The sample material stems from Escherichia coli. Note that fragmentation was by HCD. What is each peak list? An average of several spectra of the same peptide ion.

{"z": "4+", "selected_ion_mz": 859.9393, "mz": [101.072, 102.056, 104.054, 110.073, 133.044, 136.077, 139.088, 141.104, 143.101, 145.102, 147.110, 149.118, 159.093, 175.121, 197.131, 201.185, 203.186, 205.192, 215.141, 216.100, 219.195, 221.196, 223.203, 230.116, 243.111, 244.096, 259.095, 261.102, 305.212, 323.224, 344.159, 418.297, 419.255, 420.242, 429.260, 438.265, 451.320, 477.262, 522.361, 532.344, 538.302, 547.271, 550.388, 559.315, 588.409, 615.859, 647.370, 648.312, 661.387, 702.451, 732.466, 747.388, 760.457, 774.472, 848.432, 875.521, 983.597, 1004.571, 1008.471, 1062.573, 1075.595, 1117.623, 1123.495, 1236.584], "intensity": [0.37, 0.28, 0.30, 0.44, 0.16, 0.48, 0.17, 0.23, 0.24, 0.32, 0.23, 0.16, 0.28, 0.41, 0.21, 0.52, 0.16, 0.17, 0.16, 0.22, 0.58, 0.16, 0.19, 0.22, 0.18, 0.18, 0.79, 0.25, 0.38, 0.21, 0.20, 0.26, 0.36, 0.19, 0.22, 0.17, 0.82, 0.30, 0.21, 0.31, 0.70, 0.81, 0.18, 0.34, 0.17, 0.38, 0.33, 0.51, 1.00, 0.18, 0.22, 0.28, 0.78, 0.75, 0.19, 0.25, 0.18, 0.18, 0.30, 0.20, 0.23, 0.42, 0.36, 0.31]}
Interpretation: (itraq8)-NLEITQNLAGGAENTLASVLDC(cam)TVTPMGSR
Match probability: 0.90
Mods: an iTRAQ 8-plex tag on the N-terminus and carbamidomethylation on C22
Monoisotopic mass: 3435.7281 Da
Protein match: DNA mismatch repair protein MutS (mutS, P23909)
Order taken from the database: Q6-N7, L8-V19, P26-S29
Annotated peaks:
mz,ion
175.12,y1
547.27,y5
648.31,y6
747.39,y7
848.43,y8
1008.47,y9
1123.50,y10
1236.58,y11
419.26,b1
532.34,b2
661.39,b3
774.47,b4
875.52,b5
1117.62,b7
344.16,int. TQN
101.07,imm. Q
102.06,imm. E
104.05,imm. M
133.04,imm. C(cam)
305.21,tag ion